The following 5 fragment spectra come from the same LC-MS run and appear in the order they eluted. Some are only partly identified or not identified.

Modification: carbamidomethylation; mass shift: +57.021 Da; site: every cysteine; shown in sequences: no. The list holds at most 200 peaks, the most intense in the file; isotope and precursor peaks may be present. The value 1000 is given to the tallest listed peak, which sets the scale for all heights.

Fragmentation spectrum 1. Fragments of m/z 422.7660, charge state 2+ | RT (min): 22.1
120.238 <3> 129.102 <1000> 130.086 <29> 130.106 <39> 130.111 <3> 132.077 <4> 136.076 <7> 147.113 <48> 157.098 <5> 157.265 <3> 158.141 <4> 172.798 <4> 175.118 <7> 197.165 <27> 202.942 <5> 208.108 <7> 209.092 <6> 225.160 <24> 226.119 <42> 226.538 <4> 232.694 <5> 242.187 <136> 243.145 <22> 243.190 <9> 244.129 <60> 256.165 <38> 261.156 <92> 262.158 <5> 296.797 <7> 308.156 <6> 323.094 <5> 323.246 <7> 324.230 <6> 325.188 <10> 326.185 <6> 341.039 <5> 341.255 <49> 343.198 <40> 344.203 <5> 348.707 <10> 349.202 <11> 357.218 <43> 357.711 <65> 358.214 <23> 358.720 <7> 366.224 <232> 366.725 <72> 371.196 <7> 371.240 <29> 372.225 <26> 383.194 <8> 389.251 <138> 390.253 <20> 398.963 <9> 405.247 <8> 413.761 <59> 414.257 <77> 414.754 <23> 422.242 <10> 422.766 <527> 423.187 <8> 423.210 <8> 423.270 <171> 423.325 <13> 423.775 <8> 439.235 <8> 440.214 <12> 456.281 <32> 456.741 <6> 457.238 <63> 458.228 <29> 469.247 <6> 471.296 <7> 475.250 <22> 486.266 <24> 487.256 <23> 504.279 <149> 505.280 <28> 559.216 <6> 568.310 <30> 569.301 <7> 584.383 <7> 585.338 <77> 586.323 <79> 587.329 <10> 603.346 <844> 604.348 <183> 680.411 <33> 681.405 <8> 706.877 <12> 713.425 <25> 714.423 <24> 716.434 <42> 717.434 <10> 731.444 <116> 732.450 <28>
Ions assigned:
147.113	y1
261.156	y2
389.251	y3
504.279	y4
603.346	y5
731.444	y6
366.224	y6^2+
242.187	b2
341.255	b3
456.281	b4
129.102	y1-H2O
130.086	y1-NH3
243.145	y2-H2O
244.129	y2-NH3
371.240	y3-H2O
372.225	y3-NH3
486.266	y4-H2O
487.256	y4-NH3
585.338	y5-H2O
586.323	y5-NH3
713.425	y6-H2O
357.218	y6-H2O^2+
357.711	y6-NH3^2+
225.160	b2-NH3
323.246	b3-H2O
324.230	b3-NH3
680.411	b6-H2O
413.761	prec-H2O^2+
414.257	prec-NH3^2+
422.766	prec^2+
343.198	int(KVD)
457.238	int(VDKN)
471.296	int(KVDK)
130.106	y1-H2O iso1
243.190	b2 iso1
262.158	y2 iso1
344.203	int(KVD) iso1
358.214	y6-NH3^2+ iso1
366.725	y6^2+ iso1
390.253	y3 iso1
423.270	prec^2+ iso1
423.775	prec^2+ iso2
505.280	y4 iso1
587.329	y5-NH3 iso1
604.348	y5 iso1
732.450	y6 iso1
Hits:
#1 LKVDKNK, 0.99
Modified residues: none; Chemical formula: C37H69N11O11; Theoretical neutral mass: 843.5178 Da; Organism: Homo sapiens; Residues the ladder does not order: none

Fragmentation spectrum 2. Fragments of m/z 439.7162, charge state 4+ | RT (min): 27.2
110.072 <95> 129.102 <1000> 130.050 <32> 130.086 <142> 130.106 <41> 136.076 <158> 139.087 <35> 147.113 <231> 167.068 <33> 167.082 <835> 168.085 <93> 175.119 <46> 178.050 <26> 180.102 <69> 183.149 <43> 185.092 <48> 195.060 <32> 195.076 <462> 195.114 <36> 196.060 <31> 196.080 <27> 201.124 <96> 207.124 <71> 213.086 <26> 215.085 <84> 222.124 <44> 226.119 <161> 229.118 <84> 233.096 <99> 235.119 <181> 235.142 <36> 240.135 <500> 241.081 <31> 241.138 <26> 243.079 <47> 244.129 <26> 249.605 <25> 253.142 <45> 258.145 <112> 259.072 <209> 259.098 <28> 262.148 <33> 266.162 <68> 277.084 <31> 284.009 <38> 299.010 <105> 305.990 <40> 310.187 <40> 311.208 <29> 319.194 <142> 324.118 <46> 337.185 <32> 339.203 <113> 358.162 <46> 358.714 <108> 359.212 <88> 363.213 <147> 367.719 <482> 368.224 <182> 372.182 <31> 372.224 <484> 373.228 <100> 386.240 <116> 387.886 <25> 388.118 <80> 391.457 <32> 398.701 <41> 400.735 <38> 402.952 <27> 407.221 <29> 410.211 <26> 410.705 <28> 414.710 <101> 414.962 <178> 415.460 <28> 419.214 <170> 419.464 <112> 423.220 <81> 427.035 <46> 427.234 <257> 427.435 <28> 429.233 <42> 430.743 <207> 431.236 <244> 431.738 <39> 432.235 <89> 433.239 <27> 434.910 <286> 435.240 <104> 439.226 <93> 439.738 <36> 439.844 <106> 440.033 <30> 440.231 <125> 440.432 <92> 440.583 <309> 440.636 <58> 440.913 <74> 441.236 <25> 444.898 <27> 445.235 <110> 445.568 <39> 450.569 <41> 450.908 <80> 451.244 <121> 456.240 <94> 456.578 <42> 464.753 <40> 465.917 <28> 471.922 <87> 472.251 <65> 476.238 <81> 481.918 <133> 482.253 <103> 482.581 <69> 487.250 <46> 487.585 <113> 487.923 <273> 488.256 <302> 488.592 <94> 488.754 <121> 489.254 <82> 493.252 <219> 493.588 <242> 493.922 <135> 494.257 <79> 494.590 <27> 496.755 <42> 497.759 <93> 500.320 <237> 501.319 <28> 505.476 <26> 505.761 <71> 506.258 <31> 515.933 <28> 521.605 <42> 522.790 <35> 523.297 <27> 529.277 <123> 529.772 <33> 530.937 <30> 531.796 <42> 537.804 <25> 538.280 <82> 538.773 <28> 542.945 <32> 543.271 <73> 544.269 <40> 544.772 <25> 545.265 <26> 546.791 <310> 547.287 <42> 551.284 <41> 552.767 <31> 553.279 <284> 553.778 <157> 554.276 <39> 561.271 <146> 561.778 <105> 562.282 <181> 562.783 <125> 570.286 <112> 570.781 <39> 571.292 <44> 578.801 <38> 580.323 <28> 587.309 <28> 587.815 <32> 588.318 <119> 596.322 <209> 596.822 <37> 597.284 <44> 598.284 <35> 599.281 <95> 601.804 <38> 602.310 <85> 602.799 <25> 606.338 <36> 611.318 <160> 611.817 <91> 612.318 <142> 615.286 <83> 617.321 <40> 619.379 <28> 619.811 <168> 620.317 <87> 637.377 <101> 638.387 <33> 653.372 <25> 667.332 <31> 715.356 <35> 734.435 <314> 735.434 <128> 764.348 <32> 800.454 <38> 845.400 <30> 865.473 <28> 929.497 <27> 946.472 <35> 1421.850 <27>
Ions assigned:
147.113	y1
372.224	y3
500.320	y4
637.377	y5
319.194	y5^2+
734.435	y6
367.719	y6^2+
505.761	y8^2+
570.286	y9^2+
619.811	y10^2+
456.240	y11^3+
542.945	y13^3+
129.102	y1-H2O
130.086	y1-NH3
258.145	y2-NH3
496.755	y8-H2O^2+
538.280	y9-CH4SO^2+
561.271	y9-H2O^2+
587.815	y10-CH4SO^2+
243.079	b2-H2O
599.281	b5-H2O
233.096	a2
358.162	int(VEE)
363.213	int(PHK)
488.256	int(MEKV)
110.072	H immonium
130.106	y1-H2O iso1
368.224	y6^2+ iso1
373.228	y3 iso1
456.578	y11^3+ iso1
501.319	y4 iso1
506.258	y8^2+ iso1
561.778	y9-H2O^2+ iso1
620.317	y10^2+ iso1
735.434	y6 iso1
Hits:
#1 EMEKVEEM(+15.99)PHKPQK, 0.60
#2 EM(+15.99)EKVEEMPHKPQK, 0.40
Organism: Homo sapiens

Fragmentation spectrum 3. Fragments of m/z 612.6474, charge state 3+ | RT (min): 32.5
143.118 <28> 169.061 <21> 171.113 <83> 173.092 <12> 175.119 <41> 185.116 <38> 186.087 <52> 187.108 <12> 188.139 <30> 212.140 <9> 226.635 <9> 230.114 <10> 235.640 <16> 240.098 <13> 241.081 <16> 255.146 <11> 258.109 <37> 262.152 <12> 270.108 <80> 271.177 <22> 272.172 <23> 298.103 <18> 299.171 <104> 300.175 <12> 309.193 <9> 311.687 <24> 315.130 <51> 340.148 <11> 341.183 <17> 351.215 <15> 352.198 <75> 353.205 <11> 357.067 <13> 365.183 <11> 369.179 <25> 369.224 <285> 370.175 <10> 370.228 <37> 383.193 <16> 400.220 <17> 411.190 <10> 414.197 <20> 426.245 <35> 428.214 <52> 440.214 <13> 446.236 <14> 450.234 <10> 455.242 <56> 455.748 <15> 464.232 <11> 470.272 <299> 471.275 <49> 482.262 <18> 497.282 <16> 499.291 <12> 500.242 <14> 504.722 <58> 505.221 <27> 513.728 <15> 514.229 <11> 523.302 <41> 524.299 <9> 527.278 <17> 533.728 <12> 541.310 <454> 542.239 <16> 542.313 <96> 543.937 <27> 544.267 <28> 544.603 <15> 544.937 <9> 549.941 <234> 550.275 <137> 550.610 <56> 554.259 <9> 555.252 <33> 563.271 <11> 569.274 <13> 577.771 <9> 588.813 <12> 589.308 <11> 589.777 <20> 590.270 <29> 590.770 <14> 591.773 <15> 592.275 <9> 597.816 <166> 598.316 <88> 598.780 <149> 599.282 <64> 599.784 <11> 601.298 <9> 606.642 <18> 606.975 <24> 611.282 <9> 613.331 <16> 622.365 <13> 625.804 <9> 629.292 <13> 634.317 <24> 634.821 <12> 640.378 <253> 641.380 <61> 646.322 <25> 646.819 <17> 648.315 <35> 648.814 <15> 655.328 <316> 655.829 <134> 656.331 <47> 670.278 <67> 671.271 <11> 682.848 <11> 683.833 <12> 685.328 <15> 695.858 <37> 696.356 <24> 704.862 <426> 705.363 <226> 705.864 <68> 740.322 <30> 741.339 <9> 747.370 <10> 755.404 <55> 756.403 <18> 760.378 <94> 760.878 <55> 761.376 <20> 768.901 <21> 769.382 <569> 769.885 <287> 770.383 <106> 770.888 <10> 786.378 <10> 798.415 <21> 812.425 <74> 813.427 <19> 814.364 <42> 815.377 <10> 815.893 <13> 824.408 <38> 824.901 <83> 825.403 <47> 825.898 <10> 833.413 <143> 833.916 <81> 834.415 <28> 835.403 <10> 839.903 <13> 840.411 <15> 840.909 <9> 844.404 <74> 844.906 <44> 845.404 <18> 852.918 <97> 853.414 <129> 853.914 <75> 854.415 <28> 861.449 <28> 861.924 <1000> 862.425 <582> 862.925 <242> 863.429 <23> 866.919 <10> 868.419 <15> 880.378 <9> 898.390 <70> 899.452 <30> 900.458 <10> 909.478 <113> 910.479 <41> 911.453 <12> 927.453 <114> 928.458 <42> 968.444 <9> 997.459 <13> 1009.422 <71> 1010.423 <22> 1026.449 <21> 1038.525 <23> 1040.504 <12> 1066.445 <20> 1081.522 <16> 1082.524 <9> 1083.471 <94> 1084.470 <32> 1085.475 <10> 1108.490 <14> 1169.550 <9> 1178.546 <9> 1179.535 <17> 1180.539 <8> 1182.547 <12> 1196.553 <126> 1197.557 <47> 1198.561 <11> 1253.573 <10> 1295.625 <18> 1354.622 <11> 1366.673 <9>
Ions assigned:
175.119	y1
272.172	y2
369.224	y3
185.116	y3^2+
470.272	y4
235.640	y4^2+
541.310	y5
640.378	y6
755.404	y7
812.425	y8
909.478	y9
455.242	y9^2+
1038.525	y10
597.816	y11^2+
655.328	y12^2+
704.862	y13^2+
769.382	y14^2+
833.413	y15^2+
861.924	y16^2+
171.113	b2
299.171	b3
428.214	b4
527.278	b5
798.415	b7
927.453	b8
464.232	b8^2+
1081.522	b10
1196.553	b11
598.780	b11^2+
1295.625	b12
648.315	b12^2+
683.833	b13^2+
255.146	y2-NH3
351.215	y3-H2O
352.198	y3-NH3
226.635	y4-H2O^2+
523.302	y5-H2O
262.152	y5-H2O^2+
622.365	y6-H2O
311.687	y6-H2O^2+
446.236	y9-H2O^2+
588.813	y11-H2O^2+
646.322	y12-H2O^2+
695.858	y13-H2O^2+
760.378	y14-H2O^2+
824.408	y15-H2O^2+
824.901	y15-NH3^2+
852.918	y16-H2O^2+
853.414	y16-NH3^2+
411.190	b4-NH3
1178.546	b11-H2O
1179.535	b11-NH3
589.777	b11-H2O^2+
590.270	b11-NH3^2+
143.118	a2
271.177	a3
400.220	a4
499.291	a5
899.452	a8
606.642	prec-H2O^3+
606.975	prec-NH3^3+
173.092	int(AT)
186.087	int(GQ)
230.114	int(QQ(+0.98)-CO)
258.109	int(QQ(+0.98))
270.108	int(PGD)
315.130	int(GQQ(+0.98))
369.179	int(PGDV)
414.197	int(GQQ(+0.98)V)
440.214	int(PGDVA)
500.242	int(Q(+0.98)VDR)
300.175	b3 iso1
353.205	y3-NH3 iso1
370.228	y3 iso1
455.748	y9^2+ iso1
471.275	y4 iso1
542.313	y5 iso1
590.770	b11-NH3^2+ iso1
598.316	y11^2+ iso1
599.282	b11^2+ iso1
599.784	b11^2+ iso2
641.380	y6 iso1
646.819	y12-H2O^2+ iso1
648.814	b12^2+ iso1
655.829	y12^2+ iso1
656.331	y12^2+ iso2
696.356	y13-H2O^2+ iso1
705.363	y13^2+ iso1
705.864	y13^2+ iso2
756.403	y7 iso1
760.878	y14-H2O^2+ iso1
761.376	y14-H2O^2+ iso2
769.885	y14^2+ iso1
770.383	y14^2+ iso2
770.888	y14^2+ iso3
813.427	y8 iso1
825.403	y15-NH3^2+ iso1
825.898	y15-NH3^2+ iso2
833.916	y15^2+ iso1
834.415	y15^2+ iso2
853.914	y16-NH3^2+ iso1
854.415	y16-NH3^2+ iso2
862.425	y16^2+ iso1
862.925	y16^2+ iso2
863.429	y16^2+ iso3
900.458	a8 iso1
910.479	y9 iso1
928.458	b8 iso1
1082.524	b10 iso1
1180.539	b11-NH3 iso1
1197.557	b11 iso1
1198.561	b11 iso2
Hits:
#1 IGQQ(+0.98)VDREPGDVATPPR, 0.99
Modified residues: deamidation on Q4; Chemical formula: C77H126N24O28; Theoretical neutral mass: 1834.9173 Da; Organism: Homo sapiens; Residues the ladder does not order: none

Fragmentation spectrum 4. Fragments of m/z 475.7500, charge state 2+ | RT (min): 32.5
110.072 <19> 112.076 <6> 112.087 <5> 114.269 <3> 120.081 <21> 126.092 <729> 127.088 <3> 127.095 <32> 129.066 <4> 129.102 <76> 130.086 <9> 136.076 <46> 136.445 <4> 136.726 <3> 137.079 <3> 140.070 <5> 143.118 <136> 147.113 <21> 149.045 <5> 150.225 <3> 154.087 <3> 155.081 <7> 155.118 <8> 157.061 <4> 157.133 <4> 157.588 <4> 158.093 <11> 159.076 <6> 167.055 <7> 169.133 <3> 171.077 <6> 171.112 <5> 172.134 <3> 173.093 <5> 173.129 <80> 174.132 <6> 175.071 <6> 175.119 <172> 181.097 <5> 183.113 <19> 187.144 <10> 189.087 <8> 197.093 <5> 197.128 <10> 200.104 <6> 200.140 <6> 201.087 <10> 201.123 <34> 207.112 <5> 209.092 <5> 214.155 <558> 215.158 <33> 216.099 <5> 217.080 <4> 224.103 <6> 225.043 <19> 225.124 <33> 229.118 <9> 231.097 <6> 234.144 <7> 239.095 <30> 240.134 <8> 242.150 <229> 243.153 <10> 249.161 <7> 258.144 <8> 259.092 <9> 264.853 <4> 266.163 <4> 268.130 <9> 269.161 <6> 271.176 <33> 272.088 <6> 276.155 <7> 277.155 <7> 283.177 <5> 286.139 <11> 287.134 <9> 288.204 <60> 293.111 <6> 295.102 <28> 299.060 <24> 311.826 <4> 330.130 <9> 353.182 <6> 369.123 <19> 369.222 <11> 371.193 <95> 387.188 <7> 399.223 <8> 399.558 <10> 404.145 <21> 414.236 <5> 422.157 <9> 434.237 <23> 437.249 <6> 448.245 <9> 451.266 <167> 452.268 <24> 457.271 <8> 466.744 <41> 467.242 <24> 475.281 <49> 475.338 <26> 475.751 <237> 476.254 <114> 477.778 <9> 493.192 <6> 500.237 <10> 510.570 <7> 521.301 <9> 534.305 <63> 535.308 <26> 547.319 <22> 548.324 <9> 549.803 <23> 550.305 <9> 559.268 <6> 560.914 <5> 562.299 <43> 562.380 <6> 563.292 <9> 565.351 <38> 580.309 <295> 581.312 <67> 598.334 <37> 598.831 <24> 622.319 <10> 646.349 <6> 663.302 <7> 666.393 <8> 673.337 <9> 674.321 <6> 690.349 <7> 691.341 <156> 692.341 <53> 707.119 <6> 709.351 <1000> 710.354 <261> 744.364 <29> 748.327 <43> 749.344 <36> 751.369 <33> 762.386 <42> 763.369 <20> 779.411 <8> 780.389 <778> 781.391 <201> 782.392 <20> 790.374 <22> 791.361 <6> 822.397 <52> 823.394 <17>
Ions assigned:
175.119	y1
288.204	y2
451.266	y3
580.309	y4
709.351	y5
780.389	y6
171.112	b1
242.150	b2
371.193	b3
500.237	b4
663.302	b5
158.093	y1-NH3
271.176	y2-NH3
434.237	y3-NH3
562.299	y4-H2O
691.341	y5-H2O
763.369	y6-NH3
225.124	b2-NH3
353.182	b3-H2O
143.118	a1
214.155	a2
466.744	prec-H2O^2+
475.751	prec^2+
173.093	int(AE-CO)
201.087	int(AE)
231.097	int(EE-CO)
249.161	int(YL-CO)
259.092	int(EE)
277.155	int(YL)
293.111	int(EY)
330.130	int(AEE)
404.145	int(EEY-H2O)
422.157	int(EEY)
493.192	int(AEEY)
112.087	R-NH3 immonium
136.076	Y immonium
137.079	Y immonium iso1
215.158	a2 iso1
243.153	b2 iso1
452.268	y3 iso1
467.242	prec-H2O^2+ iso1
476.254	prec^2+ iso1
581.312	y4 iso1
692.341	y5-H2O iso1
710.354	y5 iso1
781.391	y6 iso1
782.392	y6 iso2
Hits:
#1 (+42.01)-KAEEYLR, 0.98
Modified residues: acetylation on the N-terminus; Chemical formula: C42H67N11O14; Theoretical neutral mass: 949.4869 Da; Organism: Homo sapiens; Residues the ladder does not order: none

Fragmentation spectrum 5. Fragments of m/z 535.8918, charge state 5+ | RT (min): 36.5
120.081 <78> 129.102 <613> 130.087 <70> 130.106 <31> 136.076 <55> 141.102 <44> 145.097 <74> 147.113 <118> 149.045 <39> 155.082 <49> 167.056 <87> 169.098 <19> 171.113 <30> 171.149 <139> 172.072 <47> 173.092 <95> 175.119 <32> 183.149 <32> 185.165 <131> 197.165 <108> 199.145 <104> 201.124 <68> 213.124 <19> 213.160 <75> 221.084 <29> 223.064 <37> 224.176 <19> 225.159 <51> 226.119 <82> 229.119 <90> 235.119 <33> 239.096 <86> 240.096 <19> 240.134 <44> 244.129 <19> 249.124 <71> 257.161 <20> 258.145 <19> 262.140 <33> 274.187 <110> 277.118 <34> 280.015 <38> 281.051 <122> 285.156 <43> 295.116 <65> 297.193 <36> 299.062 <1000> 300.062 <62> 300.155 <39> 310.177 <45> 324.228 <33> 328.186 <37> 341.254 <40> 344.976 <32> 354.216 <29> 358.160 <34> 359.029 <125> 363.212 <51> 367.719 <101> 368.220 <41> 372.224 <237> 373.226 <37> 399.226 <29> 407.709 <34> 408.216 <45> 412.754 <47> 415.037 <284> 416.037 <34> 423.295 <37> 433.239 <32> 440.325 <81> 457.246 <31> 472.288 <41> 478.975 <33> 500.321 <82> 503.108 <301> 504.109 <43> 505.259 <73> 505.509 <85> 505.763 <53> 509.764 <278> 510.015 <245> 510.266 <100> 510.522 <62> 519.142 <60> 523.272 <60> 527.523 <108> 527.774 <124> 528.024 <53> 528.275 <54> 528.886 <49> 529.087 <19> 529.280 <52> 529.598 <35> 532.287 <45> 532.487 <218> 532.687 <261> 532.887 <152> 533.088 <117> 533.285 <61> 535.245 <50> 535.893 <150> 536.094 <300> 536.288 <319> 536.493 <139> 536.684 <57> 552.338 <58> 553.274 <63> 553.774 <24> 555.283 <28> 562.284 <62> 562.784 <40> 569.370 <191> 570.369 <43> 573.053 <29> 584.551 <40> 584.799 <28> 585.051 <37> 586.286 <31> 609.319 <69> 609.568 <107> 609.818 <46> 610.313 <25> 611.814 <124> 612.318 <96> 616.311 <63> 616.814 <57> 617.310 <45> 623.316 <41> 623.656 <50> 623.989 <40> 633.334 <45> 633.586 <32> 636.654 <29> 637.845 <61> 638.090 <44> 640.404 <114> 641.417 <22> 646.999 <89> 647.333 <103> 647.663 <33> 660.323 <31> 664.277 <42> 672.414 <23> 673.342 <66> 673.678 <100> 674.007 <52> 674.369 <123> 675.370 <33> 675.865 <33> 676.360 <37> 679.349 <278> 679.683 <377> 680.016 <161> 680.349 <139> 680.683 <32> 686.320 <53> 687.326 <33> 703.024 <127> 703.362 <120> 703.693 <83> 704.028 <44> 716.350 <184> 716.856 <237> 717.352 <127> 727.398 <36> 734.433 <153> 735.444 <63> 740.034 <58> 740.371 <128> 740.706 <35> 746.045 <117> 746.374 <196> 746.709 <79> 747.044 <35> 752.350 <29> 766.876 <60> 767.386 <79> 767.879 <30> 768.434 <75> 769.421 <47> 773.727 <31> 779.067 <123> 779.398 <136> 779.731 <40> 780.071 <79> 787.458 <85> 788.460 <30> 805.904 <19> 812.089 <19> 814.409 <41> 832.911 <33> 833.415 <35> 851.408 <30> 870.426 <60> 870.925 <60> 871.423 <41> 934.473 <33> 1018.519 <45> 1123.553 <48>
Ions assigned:
147.113	y1
372.224	y3
500.321	y4
734.433	y6
367.719	y6^2+
433.239	y7^2+
1123.553	y9
562.284	y9^2+
611.814	y10^2+
408.216	y10^3+
675.865	y11^2+
805.904	y13^2+
870.426	y14^2+
934.473	y15^2+
623.316	y15^3+
646.999	y16^3+
1018.519	y17^2+
679.349	y17^3+
703.024	y18^3+
746.045	y19^3+
779.067	y20^3+
812.089	y21^3+
341.254	b3
440.325	b4
569.370	b5
640.404	b6
129.102	y1-H2O
130.087	y1-NH3
257.161	y2-H2O
258.145	y2-NH3
354.216	y3-H2O
553.274	y9-H2O^2+
224.176	b2-H2O
225.159	b2-NH3
324.228	b3-NH3
423.295	b4-NH3
552.338	b5-NH3
768.434	b14-NH3^2+
532.287	prec-H2O^5+
532.487	prec-NH3^5+
535.893	prec^5+
240.134	int(APA)
297.193	int(PAK)
300.155	int(VEA)
310.177	int(VVE-H2O)
328.186	int(VVE)
358.160	int(VEE)
363.212	int(PHK)
399.226	int(VVEA)
686.320	int(PAKEME)
130.106	y1-H2O iso1
368.220	y6^2+ iso1
373.226	y3 iso1
532.687	prec-NH3^5+ iso1
532.887	prec-NH3^5+ iso2
533.088	prec-NH3^5+ iso3
536.094	prec^5+ iso1
553.774	y9-H2O^2+ iso1
562.784	y9^2+ iso1
570.369	b5 iso1
612.318	y10^2+ iso1
623.656	y15^3+ iso1
623.989	y15^3+ iso2
647.333	y16^3+ iso1
647.663	y16^3+ iso2
679.683	y17^3+ iso1
680.016	y17^3+ iso2
680.349	y17^3+ iso3
687.326	int(PAKEME) iso1
703.362	y18^3+ iso1
703.693	y18^3+ iso2
704.028	y18^3+ iso3
746.374	y19^3+ iso1
746.709	y19^3+ iso2
747.044	y19^3+ iso3
779.398	y20^3+ iso1
779.731	y20^3+ iso2
780.071	y20^3+ iso3
870.925	y14^2+ iso1
871.423	y14^2+ iso2
Hits:
#1 KIVVEAPAKEMEKVEEMPHKPQK, 0.99
Modified residues: none; Chemical formula: C118H199N31O35S2; Theoretical neutral mass: 2674.4186 Da; Organism: Homo sapiens; Residues the ladder does not order: K1-I2, M11-E12, P18-H19, P21-Q22

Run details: Organism: Homo sapiens. Protease for the digest: trypsin. The peptide ions were fragmented by HCD.